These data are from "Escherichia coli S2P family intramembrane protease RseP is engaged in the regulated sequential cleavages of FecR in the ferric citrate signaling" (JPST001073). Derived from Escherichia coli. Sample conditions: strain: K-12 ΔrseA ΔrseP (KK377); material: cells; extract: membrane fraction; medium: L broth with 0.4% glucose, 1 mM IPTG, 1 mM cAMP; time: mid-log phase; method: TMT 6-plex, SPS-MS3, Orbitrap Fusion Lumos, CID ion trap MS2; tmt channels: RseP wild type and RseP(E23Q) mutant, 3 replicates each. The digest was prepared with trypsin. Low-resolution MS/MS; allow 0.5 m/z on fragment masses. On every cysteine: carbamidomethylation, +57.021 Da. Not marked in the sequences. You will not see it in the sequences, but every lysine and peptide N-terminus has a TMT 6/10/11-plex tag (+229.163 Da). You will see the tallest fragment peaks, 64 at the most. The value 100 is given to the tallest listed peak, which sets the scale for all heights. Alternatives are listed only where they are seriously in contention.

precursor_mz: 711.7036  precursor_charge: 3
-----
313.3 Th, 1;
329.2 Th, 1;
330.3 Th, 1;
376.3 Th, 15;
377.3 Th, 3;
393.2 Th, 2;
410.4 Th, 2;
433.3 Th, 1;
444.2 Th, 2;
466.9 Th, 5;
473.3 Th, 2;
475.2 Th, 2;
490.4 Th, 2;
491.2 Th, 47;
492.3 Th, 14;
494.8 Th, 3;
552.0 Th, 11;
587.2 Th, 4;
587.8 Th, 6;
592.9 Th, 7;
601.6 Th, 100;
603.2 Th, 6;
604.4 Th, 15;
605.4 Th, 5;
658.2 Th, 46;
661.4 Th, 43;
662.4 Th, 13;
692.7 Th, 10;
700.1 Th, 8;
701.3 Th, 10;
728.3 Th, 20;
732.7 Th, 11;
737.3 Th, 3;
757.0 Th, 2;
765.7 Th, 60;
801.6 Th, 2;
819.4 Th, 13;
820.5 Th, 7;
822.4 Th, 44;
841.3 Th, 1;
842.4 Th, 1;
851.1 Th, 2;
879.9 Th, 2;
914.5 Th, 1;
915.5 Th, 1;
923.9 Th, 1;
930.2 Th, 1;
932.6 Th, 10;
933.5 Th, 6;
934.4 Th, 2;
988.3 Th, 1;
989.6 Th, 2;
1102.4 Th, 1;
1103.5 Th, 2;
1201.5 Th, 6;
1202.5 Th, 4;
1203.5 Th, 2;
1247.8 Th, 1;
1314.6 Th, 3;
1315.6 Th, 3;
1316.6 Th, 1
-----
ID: YSTEMM[Oxidation]NVISAGLDK
Conf.: 80%
Other contenders: YSTEM[Oxidation]MNVISAGLDK 15%
Protein: Outer membrane protein assembly factor BamC (bamC, P0A903); Position in protein: 197-211
Peak assignments, assuming the first:
376.3 → y1
491.2 → y2
604.4 → y3
661.4 → y4
819.4 → y6
410.4 → y6++
932.6 → y7
466.9 → y7++
393.2 → b1
841.3 → b5
1102.4 → b7
552.0 → b7++
1201.5 → b8
601.6 → b8++
1314.6 → b9
658.2 → b9++
701.3 → b10++
765.7 → b12++
822.4 → b13++
879.9 → b14++
473.3 → y2-H2O
801.6 → y6-H2O
692.7 → b10-H2O++ or b10-NH3++
728.3 → b11-H2O++ or b11-NH3++
377.3 → y1 isotope
492.3 → y2 isotope
605.4 → y3 isotope
662.4 → y4 isotope
820.5 → y6 isotope
933.5 → y7 isotope
1202.5 → b8 isotope